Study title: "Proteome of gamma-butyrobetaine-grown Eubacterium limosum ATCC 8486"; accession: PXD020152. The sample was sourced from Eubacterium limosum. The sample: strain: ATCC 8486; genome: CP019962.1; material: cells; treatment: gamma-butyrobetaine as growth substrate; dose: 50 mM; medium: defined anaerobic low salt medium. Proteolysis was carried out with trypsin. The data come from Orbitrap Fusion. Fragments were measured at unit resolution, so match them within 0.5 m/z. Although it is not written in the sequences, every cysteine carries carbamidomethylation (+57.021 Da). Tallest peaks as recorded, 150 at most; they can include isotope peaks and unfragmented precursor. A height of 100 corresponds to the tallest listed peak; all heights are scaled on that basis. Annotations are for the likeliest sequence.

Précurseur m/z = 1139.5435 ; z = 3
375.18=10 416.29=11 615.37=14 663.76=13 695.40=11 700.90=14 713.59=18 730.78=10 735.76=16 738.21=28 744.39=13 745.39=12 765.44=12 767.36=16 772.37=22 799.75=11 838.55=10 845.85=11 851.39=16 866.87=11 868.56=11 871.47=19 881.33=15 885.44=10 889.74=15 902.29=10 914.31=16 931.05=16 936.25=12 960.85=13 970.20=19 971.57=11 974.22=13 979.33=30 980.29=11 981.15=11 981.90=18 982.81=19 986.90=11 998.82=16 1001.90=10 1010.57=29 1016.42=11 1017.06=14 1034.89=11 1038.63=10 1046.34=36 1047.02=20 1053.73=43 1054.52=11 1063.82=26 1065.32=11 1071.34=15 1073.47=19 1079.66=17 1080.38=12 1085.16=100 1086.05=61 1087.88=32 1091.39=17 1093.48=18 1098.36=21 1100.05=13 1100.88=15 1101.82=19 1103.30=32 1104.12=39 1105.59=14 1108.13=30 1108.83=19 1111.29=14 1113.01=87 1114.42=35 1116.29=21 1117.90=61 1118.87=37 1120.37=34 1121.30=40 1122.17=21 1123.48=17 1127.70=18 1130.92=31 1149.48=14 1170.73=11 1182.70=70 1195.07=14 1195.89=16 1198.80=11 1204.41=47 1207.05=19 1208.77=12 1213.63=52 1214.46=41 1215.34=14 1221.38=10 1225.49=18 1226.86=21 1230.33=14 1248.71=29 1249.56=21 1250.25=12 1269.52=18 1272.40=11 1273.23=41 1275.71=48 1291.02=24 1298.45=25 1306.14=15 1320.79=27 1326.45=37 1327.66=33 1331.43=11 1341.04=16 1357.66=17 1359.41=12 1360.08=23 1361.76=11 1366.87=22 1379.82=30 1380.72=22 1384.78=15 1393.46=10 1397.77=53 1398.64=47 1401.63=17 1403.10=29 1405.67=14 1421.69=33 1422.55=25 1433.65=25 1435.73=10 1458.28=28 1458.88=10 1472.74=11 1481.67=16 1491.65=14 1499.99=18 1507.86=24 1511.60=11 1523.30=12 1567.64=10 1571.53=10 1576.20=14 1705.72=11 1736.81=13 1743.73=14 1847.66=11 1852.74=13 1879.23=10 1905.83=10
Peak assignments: 375.18 (y3) | 1010.57 (b18 2+) | 1046.34 (b19 2+) | 1053.73 (y9) | 1085.16 (y19 2+) | 1120.37 (b10) | 1182.70 (b21 2+) | 1213.63 (y10) | 1214.46 (y10 isotope) | 1248.71 (b11) | 1249.56 (b11 isotope) | 1291.02 (b23 2+) | 1397.77 (y12) | 1398.64 (y12 isotope) | 1421.69 (b25 2+) | 1571.53 (b28 2+)
Call: DYVASVENELKPM[Oxidation]LEDGIAICDTVYAEVEK (fairly confident, 90%)
PTMs: oxidation on M13
Molecular formula: C148H234N34O54S2
Theoretical neutral mass: 3415.6051 Da
Precursor mass error: +1.0 ppm
Explained intensity: 20%
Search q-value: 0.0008
Observed mass: 3415.609 Da